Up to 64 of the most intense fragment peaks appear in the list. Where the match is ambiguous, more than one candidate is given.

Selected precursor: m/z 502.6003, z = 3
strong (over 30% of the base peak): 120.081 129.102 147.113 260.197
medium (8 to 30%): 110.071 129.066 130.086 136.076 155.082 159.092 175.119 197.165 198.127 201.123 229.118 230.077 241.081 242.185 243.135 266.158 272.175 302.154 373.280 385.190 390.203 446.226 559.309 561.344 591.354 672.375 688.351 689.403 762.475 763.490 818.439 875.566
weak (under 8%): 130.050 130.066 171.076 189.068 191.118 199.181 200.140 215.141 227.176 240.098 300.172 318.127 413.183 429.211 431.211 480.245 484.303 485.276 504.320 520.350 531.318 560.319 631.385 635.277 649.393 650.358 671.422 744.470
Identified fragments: 147.113 y(1) | 260.197 y(2) | 373.280 y(3) | 504.320 y(4) | 561.344 y(5) | 689.403 y(6) | 818.439 y(7) | 446.226 b(3) | 559.309 b(4) | 688.351 b(5) | 129.102 y(1)-H2O | 130.086 y(1)-NH3 | 672.375 y(6)-NH3 | 302.154 int GMI | 429.211 int WLE | 431.211 int MWL | 159.092 imm. W
Candidates, best first:
1. KMWLEEQGMILK | 0.99
Modifications: none
Chemical formula: C68H112N16O18S2
Calculated mass: 1504.7782 Da
Error: +0.6 ppm
Matched intensity: 45%
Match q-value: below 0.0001
Species: Mus musculus
Order taken from the database: K1-W3
Probably mixed in: KLIEFLLK (2+), giving 242.185 b(2) | 520.350 y(4) | 631.385 b(5) | 649.393 y(5) | 744.470 b(6) | 762.475 y(6) | 875.566 y(7)

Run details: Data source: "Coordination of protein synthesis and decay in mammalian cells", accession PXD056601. Sample origin: Mus musculus. The protease used was trypsin. Instrument used: Orbitrap Exploris 480. Fragmentation used: HCD.